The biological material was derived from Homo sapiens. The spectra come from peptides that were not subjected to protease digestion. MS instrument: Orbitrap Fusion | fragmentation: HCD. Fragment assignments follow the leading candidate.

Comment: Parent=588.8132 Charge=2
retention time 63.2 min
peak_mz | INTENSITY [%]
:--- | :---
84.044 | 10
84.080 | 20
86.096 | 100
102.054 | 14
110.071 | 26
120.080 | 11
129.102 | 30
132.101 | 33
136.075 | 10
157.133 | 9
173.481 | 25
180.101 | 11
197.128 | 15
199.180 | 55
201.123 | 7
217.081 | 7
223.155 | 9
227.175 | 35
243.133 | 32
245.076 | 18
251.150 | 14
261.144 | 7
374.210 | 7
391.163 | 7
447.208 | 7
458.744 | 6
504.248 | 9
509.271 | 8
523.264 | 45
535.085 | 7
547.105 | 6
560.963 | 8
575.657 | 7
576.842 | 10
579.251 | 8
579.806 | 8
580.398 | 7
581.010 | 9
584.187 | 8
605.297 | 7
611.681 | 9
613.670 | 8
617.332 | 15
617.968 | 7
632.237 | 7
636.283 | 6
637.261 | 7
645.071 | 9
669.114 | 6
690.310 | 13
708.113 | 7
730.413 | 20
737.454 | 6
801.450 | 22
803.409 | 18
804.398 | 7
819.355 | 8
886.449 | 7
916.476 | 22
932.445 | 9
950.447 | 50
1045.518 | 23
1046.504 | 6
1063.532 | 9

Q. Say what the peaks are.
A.
ion	m/z
imm. E-H2O	84.044
imm. K-NH3	84.080
imm. L/I	86.096
imm. E	102.054
y1	132.101
a2	199.180
int(DE-CO)	217.081
b2	227.175
y2-H2O	243.133
int(DE)	245.076
y2	261.144
b3	374.210
int(M(ox)KD)	391.163
y4	447.208
b8²⁺	458.744
int(LM(ox)KD)	504.248
b9²⁺	523.264
parent-H2O²⁺	579.806
b5	617.332
b6	730.413
b7-CH4SO	737.454
b7	801.450
y7	803.409
y8-CH4SO	886.449
b8	916.476
y8-H2O	932.445
y8	950.447
b9	1045.518
y9-NH3	1046.504
y9	1063.532

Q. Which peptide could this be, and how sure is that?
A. ILM(ox)KDLADEL
Match probability: 99%

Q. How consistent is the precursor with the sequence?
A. From the calculated m/z, 588.8127, an error of +0.9 ppm follows.

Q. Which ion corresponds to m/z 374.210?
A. m/z 374.210 is b3: the first 3 residues (ILM), charge 1+.

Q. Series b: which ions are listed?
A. b2, b3, b5, b6, b7, b8 and b9.

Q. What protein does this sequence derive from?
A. L-lactate dehydrogenase A chain (LDHA, P00338), residues 39 to 48.